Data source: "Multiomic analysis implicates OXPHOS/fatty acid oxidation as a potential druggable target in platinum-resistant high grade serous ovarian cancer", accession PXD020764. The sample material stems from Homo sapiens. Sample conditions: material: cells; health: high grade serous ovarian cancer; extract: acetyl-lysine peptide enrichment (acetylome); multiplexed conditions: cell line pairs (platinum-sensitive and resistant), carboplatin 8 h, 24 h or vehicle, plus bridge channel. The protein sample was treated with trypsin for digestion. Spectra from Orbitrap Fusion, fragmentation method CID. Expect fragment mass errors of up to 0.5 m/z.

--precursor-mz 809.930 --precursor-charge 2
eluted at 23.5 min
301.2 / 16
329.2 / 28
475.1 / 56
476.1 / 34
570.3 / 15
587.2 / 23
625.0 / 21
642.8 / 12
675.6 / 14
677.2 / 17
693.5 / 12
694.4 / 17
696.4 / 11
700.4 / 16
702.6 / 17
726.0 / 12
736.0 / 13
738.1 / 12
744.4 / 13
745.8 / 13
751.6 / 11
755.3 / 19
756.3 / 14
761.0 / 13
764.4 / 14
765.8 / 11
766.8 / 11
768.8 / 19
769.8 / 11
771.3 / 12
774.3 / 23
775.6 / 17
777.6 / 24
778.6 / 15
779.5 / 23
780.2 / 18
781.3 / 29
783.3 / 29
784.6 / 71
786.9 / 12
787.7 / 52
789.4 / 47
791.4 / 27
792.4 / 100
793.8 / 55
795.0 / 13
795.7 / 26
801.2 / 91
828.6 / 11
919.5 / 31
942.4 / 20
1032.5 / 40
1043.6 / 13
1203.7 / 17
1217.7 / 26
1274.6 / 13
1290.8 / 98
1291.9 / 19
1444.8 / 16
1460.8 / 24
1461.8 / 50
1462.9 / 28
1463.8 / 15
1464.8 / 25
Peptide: [TMT6plex]-VSC[Carbamidomethyl]TNQLGQGK[Acetyl]R (99%)
Mods: a TMT 6/10/11-plex tag on the N-terminus, carbamidomethylation on C3 and acetylation on K11
Molecular formula: C63[13C]4H116N21[15N]O22S
Intensity explained: 32%
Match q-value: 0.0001
Observed mass: 1617.845 Da
Order taken from the database: G8-Q9
Ions assigned: 301.2 a1+, 329.2 b1+, 570.3 y5-NH3+, 677.2 b4+, 700.4 y6+, 774.3 b5-NH3+, 791.4 b5+, 801.2 prec-H2O++, 828.6 y7+, 919.5 b6+, 1032.5 b7+, 1043.6 y9+, 1203.7 y10+, 1217.7 b9+, 1274.6 b10+, 1290.8 y11+, 1291.9 y11+ isotope, 1444.8 b11+